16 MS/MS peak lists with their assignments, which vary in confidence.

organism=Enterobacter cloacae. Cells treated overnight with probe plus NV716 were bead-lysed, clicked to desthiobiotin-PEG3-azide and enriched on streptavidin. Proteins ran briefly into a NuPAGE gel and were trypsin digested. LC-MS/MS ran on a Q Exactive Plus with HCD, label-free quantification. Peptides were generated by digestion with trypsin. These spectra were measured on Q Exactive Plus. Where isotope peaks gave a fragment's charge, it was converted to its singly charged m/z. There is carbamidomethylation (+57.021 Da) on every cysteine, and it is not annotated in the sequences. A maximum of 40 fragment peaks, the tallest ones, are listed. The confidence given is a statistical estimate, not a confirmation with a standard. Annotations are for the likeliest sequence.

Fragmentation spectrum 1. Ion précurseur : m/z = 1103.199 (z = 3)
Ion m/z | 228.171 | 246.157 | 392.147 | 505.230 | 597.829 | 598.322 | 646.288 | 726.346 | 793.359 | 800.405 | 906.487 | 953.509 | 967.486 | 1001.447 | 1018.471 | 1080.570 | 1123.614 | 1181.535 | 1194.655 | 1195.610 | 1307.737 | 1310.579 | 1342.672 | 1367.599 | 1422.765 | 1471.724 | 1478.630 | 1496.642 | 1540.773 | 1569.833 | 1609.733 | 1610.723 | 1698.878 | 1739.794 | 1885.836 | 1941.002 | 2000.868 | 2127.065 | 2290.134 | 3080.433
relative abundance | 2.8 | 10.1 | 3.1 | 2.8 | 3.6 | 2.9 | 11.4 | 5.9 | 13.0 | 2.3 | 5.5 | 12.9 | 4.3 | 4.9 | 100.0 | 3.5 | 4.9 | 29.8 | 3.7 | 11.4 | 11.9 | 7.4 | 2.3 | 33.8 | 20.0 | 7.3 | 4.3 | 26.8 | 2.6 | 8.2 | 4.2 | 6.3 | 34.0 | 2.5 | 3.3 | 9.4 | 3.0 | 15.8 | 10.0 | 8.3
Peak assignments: 246.157 y(2) +AR, 646.288 y(6), 793.359 y(7) +F, 1018.471 y(9) +PQ, 1181.535 y(10) +Y, 1310.579 y(11) +E, 1367.599 y(12) +G, 1496.642 y(13) +E, 1609.733 y(14) +I, 1885.836 y(16) +FE, 2000.868 y(17) +D, 3080.433 y(27), 228.171 b(2) +VK, 953.509 b(8), 1123.614 b(10) +GL, 1194.655 b(11) +A, 597.829 b(11) 2+, 1307.737 b(12) +I, 1422.765 b(13) +D, 1569.833 b(14) +F, 1698.878 b(15) +E, 906.487 b(16) 2+ +I, 1941.002 b(17) +E, 2127.065 b(19) +GE, 2290.134 b(20) +Y, 1001.447 y(9)-NH3, 1478.630 y(13)-H2O, 392.147 int(DFE), 505.230 int(IDFE), 726.346 int(PIRDED), 1610.723 y(14) M+1
Peptide candidates:
- VKPIRDEDGLAIDFEIEGEYPQFGNNDAR | 99%
Modified residues: none
Calculated mass: 3306.5793 Da
Cleavages seen: 16 of 28
Observed mass: 3306.575 Da

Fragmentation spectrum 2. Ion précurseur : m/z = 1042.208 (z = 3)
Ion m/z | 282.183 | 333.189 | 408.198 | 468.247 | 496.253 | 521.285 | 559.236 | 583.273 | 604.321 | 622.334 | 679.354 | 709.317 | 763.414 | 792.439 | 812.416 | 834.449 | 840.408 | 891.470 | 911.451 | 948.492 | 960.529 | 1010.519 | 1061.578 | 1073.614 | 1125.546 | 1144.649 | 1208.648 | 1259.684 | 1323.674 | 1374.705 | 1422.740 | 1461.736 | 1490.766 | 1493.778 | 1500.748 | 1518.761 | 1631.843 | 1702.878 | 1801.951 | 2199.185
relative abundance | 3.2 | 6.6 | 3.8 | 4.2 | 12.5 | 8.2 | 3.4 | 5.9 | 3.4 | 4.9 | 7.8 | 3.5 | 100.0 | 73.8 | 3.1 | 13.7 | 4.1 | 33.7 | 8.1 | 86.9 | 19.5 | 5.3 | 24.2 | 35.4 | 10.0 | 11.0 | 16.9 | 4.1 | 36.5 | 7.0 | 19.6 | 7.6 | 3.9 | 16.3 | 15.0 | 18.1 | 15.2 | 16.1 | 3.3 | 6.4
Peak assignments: 333.189 y(3) +SAR, 496.253 y(4) +Y, 763.414 y(7) +PGI, 834.449 y(8) +A, 891.470 y(9) +G, 948.492 y(10) +G, 1061.578 y(11) +L, 1208.648 y(12) +F, 1323.674 y(13) +D, 1422.740 y(14) +V, 1493.778 y(15) +A, 408.198 b(4), 521.285 b(5) +I, 622.334 b(6) +T, 679.354 b(7) +G, 792.439 b(8) +L, 960.529 b(10) +PA, 1073.614 b(11) +I, 1144.649 b(12) +A, 1259.684 b(13) +D, 1374.705 b(14) +D, 1461.736 b(15) +S, 1518.761 b(16) +G, 1631.843 b(17) +L, 1702.878 b(18) +A, 1801.951 b(19) +V, 604.321 b(6)-H2O, 1500.748 b(16)-H2O, 1490.766 a(16), 282.183 int(LPA), 468.247 int(PAIAD), 583.273 int(PAIADD)
Peptide candidates:
- HAAQITGLPAIADDSGLAVDFLGGAPGIYSAR | 99%
Modified residues: none
Calculated mass: 3123.5989 Da
Cleavages seen: 23 of 31
Observed mass: 3123.602 Da

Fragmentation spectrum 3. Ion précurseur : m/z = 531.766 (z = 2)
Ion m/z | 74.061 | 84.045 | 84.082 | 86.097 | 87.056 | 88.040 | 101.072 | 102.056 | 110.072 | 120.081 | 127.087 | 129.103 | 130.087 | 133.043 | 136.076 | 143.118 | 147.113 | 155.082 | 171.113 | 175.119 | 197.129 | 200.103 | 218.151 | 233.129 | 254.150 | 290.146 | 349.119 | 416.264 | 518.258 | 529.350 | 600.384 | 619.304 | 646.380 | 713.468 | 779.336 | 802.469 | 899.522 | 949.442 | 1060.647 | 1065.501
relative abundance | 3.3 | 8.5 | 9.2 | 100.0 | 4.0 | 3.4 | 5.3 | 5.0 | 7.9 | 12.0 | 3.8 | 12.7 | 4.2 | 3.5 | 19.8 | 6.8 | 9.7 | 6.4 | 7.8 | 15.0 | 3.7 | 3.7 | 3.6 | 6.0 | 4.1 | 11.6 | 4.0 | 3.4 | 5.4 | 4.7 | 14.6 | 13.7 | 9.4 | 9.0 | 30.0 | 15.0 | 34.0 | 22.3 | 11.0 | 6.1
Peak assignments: 175.119 y(1) +R, 290.146 y(2) +D, 518.258 y(4) +LD, 619.304 y(5) +T, 779.336 y(6) +C, 949.442 y(8) +GI, 171.113 b(2) +IG, 143.118 a(2), 74.061 T immonium, 86.097 L/I immonium, 88.040 D immonium, 133.043 C(cam) immonium
Peptide candidates:
- IGICTLDDR | 99%
Modified residues: only the fixed ones
Calculated mass: 1061.5175 Da
Cleavages seen: 7 of 8
Observed mass: 1061.517 Da

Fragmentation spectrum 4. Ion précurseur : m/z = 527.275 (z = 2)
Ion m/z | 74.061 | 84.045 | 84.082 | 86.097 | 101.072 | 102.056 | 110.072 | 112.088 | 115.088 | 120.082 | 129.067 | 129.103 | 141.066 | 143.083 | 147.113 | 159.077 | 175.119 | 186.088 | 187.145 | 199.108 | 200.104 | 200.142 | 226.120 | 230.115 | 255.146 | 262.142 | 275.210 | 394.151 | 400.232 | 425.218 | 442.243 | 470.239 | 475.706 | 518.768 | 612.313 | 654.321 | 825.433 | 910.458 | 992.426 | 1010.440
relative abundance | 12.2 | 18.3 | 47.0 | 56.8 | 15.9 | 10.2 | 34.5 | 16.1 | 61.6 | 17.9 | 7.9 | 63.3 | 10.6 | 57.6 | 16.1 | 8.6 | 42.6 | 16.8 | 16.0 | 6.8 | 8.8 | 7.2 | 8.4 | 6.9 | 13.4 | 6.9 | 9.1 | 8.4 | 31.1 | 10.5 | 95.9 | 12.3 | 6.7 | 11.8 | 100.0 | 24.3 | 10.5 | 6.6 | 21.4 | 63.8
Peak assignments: 175.119 y(1) +R, 400.232 y(3) +QP, 612.313 y(5) +PD, 442.243 b(4), 654.321 b(6) +PD, 255.146 y(2)-NH3, 425.218 b(4)-NH3, 518.768 parent-NH3 2+, 84.045 Q-NH3 immonium, 86.097 L/I immonium, 101.072 Q immonium, 112.088 R-NH3 immonium
Peptide candidates:
- RGLDPDQPR | 90%
Modified residues: none
Calculated mass: 1052.5363 Da
Cleavages seen: 3 of 8
Source protein: Molybdate ABC transporter ATP-binding protein ModF (modF, A0A7H8UML5)
Observed mass: 1052.535 Da

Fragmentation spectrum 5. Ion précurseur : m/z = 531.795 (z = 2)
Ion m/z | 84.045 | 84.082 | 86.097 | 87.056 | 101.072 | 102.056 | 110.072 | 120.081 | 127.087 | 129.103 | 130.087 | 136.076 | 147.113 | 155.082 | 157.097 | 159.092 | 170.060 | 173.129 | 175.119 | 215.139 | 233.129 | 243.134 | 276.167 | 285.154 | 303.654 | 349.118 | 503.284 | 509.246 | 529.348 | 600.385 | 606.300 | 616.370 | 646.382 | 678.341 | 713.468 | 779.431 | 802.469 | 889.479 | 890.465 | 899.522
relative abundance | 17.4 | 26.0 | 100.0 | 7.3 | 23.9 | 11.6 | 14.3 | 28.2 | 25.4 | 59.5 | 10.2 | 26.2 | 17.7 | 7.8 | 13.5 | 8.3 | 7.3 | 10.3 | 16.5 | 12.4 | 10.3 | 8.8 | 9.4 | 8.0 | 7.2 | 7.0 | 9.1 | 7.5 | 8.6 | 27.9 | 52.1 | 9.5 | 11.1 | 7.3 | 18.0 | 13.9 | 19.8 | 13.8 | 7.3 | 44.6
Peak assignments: 147.113 y(1) +K, 646.382 y(6), 802.469 y(8) +GV, 899.522 y(9) +P, 129.103 y(1)-H2O, 130.087 y(1)-NH3, 233.129 a(2), 84.045 E-H2O immonium, 84.082 K-NH3 immonium, 86.097 L/I immonium, 102.056 E immonium, 136.076 Y immonium
Peptide candidates:
- YPGVVESIAK | 90%
Modified residues: none
Calculated mass: 1061.5757 Da
Cleavages seen: 4 of 9
Observed mass: 1061.575 Da

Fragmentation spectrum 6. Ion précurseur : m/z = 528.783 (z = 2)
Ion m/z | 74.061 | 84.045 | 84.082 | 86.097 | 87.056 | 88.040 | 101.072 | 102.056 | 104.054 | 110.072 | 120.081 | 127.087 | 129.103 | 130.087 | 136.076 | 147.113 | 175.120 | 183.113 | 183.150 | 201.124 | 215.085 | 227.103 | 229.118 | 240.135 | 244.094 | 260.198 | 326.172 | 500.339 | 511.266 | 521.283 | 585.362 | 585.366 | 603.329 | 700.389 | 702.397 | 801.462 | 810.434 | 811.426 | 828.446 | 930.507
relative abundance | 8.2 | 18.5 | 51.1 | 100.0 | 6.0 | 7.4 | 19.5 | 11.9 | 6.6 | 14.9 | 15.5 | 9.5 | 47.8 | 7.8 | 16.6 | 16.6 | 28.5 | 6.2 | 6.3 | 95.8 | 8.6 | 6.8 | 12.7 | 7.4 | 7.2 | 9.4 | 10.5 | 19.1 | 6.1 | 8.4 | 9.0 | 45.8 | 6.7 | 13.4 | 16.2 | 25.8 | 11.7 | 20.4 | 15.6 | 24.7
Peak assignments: 147.113 y(1) +K, 260.198 y(2) +I, 585.362 y(5) +PEV, 700.389 y(6) +D, 828.446 y(7) +Q, 229.118 b(2) +DI, 129.103 y(1)-H2O, 130.087 y(1)-NH3, 810.434 y(7)-H2O, 811.426 y(7)-NH3, 88.040 a(1), 201.124 a(2), 227.103 int(PE), 244.094 int(QD), 326.172 int(PEV), 84.045 E-H2O immonium, 84.082 K-NH3 immonium, 86.097 L/I immonium, 101.072 Q immonium, 102.056 E immonium
Peptide candidates:
- DIQDPEVIK | 99%
Modified residues: none
Calculated mass: 1055.5499 Da
Cleavages seen: 5 of 8
Source protein: Bifunctional uridylyltransferase/uridylyl-removing enzyme (glnD, A0A2T4Y5C2)
Observed mass: 1055.551 Da

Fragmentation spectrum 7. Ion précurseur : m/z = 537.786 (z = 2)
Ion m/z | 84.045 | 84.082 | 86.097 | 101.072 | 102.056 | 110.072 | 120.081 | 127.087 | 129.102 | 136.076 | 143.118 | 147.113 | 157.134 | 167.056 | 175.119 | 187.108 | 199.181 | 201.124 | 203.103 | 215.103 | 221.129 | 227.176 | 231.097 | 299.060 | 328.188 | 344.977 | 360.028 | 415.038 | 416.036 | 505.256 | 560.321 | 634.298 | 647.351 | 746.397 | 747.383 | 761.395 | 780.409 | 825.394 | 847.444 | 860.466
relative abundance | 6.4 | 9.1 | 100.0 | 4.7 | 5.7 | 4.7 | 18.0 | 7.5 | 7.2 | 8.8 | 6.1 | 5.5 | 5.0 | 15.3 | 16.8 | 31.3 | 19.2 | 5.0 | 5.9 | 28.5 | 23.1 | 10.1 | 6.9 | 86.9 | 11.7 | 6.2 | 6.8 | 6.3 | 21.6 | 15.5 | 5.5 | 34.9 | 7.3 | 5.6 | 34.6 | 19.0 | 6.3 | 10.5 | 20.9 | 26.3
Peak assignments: 175.119 y(1) +R, 505.256 y(4) +MAQ, 634.298 y(5) +E, 747.383 y(6) +L, 860.466 y(7) +L, 215.103 b(2) +DV, 328.188 b(3) +L, 187.108 a(2), 199.181 int(LL-CO), 227.176 int(LL), 84.045 E-H2O immonium, 86.097 L/I immonium, 101.072 Q immonium, 102.056 E immonium
Peptide candidates:
- DVLLEMAQR | 99%
Modified residues: none
Calculated mass: 1073.5539 Da
Cleavages seen: 5 of 8
Source protein: UDP-N-acetylglucosamine--N-acetylmuramyl-(pentapeptide) pyrophosphoryl-undecaprenol N-acetylglucosamine transferase (murG, A0ABD0BTR6)
Observed mass: 1073.557 Da

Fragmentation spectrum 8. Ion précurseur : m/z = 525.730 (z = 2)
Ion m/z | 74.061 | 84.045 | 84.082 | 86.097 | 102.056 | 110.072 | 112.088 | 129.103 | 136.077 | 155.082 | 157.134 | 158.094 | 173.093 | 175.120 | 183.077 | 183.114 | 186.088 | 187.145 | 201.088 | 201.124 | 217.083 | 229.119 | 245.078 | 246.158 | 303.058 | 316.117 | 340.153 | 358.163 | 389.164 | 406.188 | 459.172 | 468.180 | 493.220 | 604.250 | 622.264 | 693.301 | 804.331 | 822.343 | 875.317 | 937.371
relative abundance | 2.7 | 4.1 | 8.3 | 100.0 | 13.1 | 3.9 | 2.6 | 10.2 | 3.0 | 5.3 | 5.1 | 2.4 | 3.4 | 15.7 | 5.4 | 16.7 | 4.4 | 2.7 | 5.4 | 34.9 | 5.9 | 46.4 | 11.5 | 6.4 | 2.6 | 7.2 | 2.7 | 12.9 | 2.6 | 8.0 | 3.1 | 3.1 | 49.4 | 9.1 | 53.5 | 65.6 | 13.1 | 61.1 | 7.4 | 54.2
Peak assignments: 175.120 y(1) +R, 246.158 y(2) +A, 406.188 y(3) +C, 493.220 y(4) +S, 622.264 y(5) +E, 693.301 y(6) +A, 822.343 y(7) +E, 937.371 y(8) +D, 229.119 b(2) +LD, 358.163 b(3) +E, 158.094 y(1)-NH3, 389.164 y(3)-NH3, 604.250 y(5)-H2O, 804.331 y(7)-H2O, 340.153 b(3)-H2O, 201.124 a(2), 173.093 int(EA-CO), 183.077 int(EA-H2O), 201.088 int(EA), 217.083 int(ES), 245.078 int(DE), 316.117 int(DEA), 84.045 E-H2O immonium, 86.097 L/I immonium, 102.056 E immonium, 112.088 R-NH3 immonium
Peptide candidates:
- LDEAESCAR | 99%
Modified residues: only the fixed ones
Calculated mass: 1049.4448 Da
Cleavages seen: 8 of 8
Observed mass: 1049.445 Da

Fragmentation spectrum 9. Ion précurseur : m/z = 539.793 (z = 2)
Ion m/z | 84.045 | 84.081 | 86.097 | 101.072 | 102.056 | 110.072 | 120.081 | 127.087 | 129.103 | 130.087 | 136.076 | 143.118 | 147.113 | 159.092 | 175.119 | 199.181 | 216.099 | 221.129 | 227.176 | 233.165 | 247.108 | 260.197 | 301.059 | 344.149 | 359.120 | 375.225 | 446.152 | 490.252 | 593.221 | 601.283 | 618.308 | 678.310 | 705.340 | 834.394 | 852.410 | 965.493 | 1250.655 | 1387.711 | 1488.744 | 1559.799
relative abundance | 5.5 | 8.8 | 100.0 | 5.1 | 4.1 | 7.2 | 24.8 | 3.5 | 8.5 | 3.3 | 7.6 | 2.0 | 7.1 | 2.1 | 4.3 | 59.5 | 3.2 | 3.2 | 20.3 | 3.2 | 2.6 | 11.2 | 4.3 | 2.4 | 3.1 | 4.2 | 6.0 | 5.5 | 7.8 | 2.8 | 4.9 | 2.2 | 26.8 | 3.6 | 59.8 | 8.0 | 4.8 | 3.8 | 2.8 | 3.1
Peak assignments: 147.113 y(1) +K, 260.197 y(2) +I, 375.225 y(3) +D, 490.252 y(4) +D, 618.308 y(5) +Q, 705.340 y(6) +S, 852.410 y(7) +F, 965.493 y(8) +L, 227.176 b(2) +LL, 129.103 y(1)-H2O, 130.087 y(1)-NH3, 601.283 y(5)-NH3, 834.394 y(7)-H2O, 199.181 a(2), 216.099 int(SQ), 359.120 int(QDD), 446.152 int(SQDD), 84.045 Q-NH3 immonium, 84.081 K-NH3 immonium, 86.097 L/I immonium, 101.072 Q immonium, 120.081 F immonium
Peptide candidates:
- LLFSQDDIK | 99%
Modified residues: none
Calculated mass: 1077.5706 Da
Cleavages seen: 8 of 8
Observed mass: 1077.571 Da

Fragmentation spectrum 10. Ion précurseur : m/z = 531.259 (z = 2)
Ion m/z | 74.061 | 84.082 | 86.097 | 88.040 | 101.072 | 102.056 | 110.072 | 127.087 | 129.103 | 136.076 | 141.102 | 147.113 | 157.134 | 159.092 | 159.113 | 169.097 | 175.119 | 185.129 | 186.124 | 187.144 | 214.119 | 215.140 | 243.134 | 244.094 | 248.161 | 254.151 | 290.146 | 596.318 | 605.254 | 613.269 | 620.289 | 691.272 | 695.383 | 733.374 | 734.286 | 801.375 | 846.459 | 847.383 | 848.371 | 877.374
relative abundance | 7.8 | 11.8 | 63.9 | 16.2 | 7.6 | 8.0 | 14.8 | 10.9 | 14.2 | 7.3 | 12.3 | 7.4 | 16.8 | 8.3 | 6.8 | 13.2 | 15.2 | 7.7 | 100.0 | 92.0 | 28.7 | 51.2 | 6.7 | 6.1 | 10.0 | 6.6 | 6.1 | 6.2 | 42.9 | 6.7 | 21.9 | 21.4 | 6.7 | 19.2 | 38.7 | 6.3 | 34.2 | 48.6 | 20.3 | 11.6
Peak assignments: 175.119 y(1) +R, 847.383 y(7), 215.140 b(2) +TL, 74.061 a(1), 187.144 a(2), 86.097 L/I immonium, 88.040 D immonium, 102.056 E immonium
Peptide candidates:
- TLDEDEIAR | 80%
Observed mass: 1060.503 Da

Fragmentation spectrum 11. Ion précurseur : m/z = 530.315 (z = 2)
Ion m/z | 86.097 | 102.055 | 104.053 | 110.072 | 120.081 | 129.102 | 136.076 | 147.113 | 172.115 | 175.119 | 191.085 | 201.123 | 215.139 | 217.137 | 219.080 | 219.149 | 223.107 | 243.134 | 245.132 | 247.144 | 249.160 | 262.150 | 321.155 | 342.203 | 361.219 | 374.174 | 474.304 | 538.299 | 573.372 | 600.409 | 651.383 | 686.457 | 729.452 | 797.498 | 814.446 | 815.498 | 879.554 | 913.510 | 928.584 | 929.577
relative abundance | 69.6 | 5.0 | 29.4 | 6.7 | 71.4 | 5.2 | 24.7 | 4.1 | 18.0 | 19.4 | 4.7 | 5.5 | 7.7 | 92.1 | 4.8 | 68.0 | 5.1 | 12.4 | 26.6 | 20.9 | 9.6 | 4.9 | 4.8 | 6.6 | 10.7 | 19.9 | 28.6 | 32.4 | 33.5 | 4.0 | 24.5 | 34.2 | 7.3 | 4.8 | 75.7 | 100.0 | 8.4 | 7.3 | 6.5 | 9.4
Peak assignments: 175.119 y(1) +R, 262.150 y(2) +S, 361.219 y(3) +V, 474.304 y(4) +I, 573.372 y(5) +V, 686.457 y(6) +L, 815.498 y(7) +E, 928.584 y(8) +I, 245.132 b(2) +MI, 374.174 b(3) +E, 217.137 a(2), 215.139 int(IE-CO), 243.134 int(IE), 342.203 int(ELV), 86.097 L/I immonium, 102.055 E immonium, 104.053 M immonium
Peptide candidates:
- MIELVIVSR | 99%
Modified residues: none
Calculated mass: 1058.6158 Da
Cleavages seen: 8 of 8
Source protein: Nitrate reductase molybdenum cofactor assembly chaperone NarJ (narJ, A0AB37VJC3)
Observed mass: 1058.615 Da

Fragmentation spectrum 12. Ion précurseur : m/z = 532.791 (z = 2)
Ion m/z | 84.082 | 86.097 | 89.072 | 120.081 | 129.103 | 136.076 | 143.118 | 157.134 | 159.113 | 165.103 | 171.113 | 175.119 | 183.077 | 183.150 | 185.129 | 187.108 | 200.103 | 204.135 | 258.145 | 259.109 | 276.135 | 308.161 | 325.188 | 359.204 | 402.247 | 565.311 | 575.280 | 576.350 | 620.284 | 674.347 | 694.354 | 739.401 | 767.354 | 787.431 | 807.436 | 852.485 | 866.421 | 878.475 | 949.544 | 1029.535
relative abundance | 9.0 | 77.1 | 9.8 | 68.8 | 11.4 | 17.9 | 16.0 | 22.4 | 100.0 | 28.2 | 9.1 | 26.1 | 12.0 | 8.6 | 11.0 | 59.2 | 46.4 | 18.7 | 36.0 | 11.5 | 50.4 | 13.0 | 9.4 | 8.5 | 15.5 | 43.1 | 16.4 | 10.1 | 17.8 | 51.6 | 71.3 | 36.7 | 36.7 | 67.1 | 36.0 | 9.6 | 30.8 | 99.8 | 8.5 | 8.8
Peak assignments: 175.119 y(1) +R, 402.247 y(4) +GAV, 565.311 y(5) +Y, 694.354 y(6) +E, 807.436 y(7) +I, 878.475 y(8) +A, 187.108 b(2) +SV, 258.145 b(3) +A, 159.113 a(2), 143.118 int(VA-CO), 157.134 int(AI-CO), 171.113 int(VA), 185.129 int(AI), 86.097 L/I immonium, 136.076 Y immonium
Peptide candidates:
- SVAIEYGAVR | 99%
Modified residues: none
Calculated mass: 1063.5662 Da
Cleavages seen: 6 of 9
Source protein: Uncharacterized protein (HWQ14_02115, A0A7H8U9J0)
Observed mass: 1063.567 Da

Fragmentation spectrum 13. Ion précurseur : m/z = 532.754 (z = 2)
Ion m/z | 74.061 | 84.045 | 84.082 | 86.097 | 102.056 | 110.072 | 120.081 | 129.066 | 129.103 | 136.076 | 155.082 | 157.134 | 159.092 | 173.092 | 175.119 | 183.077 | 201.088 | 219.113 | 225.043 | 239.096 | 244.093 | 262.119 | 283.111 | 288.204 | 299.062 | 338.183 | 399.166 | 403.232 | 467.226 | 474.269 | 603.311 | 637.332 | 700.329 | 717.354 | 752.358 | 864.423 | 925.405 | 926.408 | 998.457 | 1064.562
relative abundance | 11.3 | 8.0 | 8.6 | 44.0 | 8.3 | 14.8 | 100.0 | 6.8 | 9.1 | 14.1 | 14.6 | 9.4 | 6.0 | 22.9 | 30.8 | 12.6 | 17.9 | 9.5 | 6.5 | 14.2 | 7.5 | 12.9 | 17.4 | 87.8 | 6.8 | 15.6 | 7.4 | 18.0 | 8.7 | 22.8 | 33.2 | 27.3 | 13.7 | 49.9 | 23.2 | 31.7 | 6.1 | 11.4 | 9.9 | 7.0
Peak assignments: 175.119 y(1) +R, 288.204 y(2) +I, 403.232 y(3) +D, 474.269 y(4) +A, 603.311 y(5) +E, 717.354 y(6) +N, 864.423 y(7) +F, 201.088 b(2) +EA, 700.329 y(6)-NH3, 183.077 b(2)-H2O, 102.056 a(1), 173.092 a(2), 219.113 int(AF), 244.093 int(NE), 262.119 int(FN), 84.045 E-H2O immonium, 86.097 L/I immonium, 120.081 F immonium
Peptide candidates:
- EAFNEADIR | 99%
Modified residues: none
Calculated mass: 1063.4934 Da
Cleavages seen: 7 of 8
Observed mass: 1063.493 Da

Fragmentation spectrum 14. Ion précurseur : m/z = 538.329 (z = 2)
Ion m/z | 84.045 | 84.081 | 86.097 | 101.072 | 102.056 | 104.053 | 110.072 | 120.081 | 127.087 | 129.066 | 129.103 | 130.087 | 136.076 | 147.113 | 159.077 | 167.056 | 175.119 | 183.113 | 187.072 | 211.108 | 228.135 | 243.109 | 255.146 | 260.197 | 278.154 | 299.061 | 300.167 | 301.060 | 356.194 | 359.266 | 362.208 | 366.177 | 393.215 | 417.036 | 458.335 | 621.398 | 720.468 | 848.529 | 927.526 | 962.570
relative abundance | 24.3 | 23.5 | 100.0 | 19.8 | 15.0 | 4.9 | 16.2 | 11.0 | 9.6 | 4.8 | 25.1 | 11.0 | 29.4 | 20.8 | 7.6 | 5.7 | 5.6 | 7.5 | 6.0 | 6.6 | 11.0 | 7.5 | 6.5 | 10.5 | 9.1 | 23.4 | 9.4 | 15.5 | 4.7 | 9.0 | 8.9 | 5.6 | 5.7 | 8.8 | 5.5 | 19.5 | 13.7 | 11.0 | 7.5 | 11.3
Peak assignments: 147.113 y(1) +K, 260.197 y(2) +L, 359.266 y(3) +V, 458.335 y(4) +V, 621.398 y(5) +Y, 720.468 y(6) +V, 848.529 y(7) +Q, 962.570 y(8) +N, 228.135 b(2) +IN, 356.194 b(3) +Q, 129.103 y(1)-H2O, 130.087 y(1)-NH3, 211.108 b(2)-NH3, 243.109 int(NQ), 362.208 int(VYV), 84.045 Q-NH3 immonium, 84.081 K-NH3 immonium, 86.097 L/I immonium, 101.072 Q immonium, 136.076 Y immonium
Peptide candidates:
- INQVYVVLK | 99%
Modified residues: none
Calculated mass: 1074.6437 Da
Cleavages seen: 8 of 8
Source protein: Ribosome hibernation promoting factor (TUM16652_10930, A0ABD0BQU5)
Observed mass: 1074.643 Da

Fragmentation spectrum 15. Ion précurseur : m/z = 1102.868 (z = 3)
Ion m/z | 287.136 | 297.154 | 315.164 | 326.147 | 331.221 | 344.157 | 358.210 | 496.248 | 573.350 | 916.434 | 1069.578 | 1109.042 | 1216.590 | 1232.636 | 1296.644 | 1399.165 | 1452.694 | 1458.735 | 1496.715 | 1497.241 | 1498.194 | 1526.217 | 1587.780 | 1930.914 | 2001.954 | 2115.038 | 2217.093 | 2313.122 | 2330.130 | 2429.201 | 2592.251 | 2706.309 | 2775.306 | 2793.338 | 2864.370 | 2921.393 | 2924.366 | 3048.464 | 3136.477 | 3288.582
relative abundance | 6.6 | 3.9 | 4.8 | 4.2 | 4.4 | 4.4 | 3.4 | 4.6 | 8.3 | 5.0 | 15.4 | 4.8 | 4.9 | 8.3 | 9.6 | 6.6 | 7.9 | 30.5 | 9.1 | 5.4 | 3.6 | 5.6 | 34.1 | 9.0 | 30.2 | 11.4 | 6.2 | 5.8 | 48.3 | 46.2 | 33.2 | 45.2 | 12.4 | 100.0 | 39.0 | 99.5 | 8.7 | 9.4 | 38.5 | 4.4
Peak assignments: 331.221 y(2) +RR, 573.350 y(4) +LE, 1069.578 y(9), 1232.636 y(10) +Y, 1458.735 y(12) +PE, 1587.780 y(13) +E, 916.434 y(15) 2+ +ED, 1930.914 y(16) +V, 2001.954 y(17) +A, 2115.038 y(18) +I, 2330.130 y(20) +NT, 2429.201 y(21) +V, 2592.251 y(22) +Y, 1296.644 y(22) 2+, 2706.309 y(23) +N, 2793.338 y(24) +S, 2864.370 y(25) +A, 2921.393 y(26) +G, 1496.715 y(27) 2+ +A, 3136.477 y(29) +SG, 315.164 b(4), 2313.122 y(20)-NH3, 2775.306 y(24)-H2O, 1452.694 y(26)-NH3 2+, 297.154 b(4)-H2O, 496.248 b(7)-H2O, 287.136 int(ASGA)
Peptide candidates:
- VASGAGASNYVNTIAVEDEPEYPGNLDLERR | 99%
Modified residues: none
Calculated mass: 3305.5800 Da
Cleavages seen: 19 of 30
Observed mass: 3305.582 Da

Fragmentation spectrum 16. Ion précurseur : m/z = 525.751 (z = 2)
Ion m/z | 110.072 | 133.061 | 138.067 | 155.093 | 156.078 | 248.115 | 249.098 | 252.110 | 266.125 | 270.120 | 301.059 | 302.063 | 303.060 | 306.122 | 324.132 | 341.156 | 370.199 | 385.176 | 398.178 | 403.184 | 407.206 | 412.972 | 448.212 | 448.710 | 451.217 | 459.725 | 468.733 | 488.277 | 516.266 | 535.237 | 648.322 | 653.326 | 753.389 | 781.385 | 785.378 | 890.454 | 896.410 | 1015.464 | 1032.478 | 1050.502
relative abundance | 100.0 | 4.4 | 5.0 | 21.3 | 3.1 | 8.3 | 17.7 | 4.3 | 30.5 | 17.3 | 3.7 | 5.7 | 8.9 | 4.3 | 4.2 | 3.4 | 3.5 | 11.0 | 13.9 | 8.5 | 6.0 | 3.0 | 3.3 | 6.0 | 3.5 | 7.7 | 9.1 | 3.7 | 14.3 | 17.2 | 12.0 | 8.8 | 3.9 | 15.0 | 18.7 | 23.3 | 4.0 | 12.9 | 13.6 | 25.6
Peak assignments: 133.061 y(1) +N, 270.120 y(2) +H, 341.156 y(3) +A, 398.178 y(4) +G, 535.237 y(5) +H, 648.322 y(6) +L, 785.378 y(7) +H, 266.125 b(2) +HQ, 403.184 b(3) +H, 516.266 b(4) +L, 653.326 b(5) +H, 781.385 b(7) +GA, 459.725 b(8) 2+ +H, 252.110 y(2)-H2O, 324.132 y(3)-NH3, 896.410 y(8)-NH3, 448.710 y(8)-NH3 2+, 248.115 b(2)-H2O, 249.098 b(2)-NH3, 385.176 b(3)-H2O, 451.217 b(8)-NH3 2+, 753.389 a(7), 1050.502 parent, 110.072 H immonium
Peptide candidates:
- HQHLHGAHN | 99%
Modified residues: none
Calculated mass: 1049.4904 Da
Cleavages seen: 7 of 8
Source protein: D-amino acid dehydrogenase (dadA, A0A7H8UG41)
Observed mass: 1049.487 Da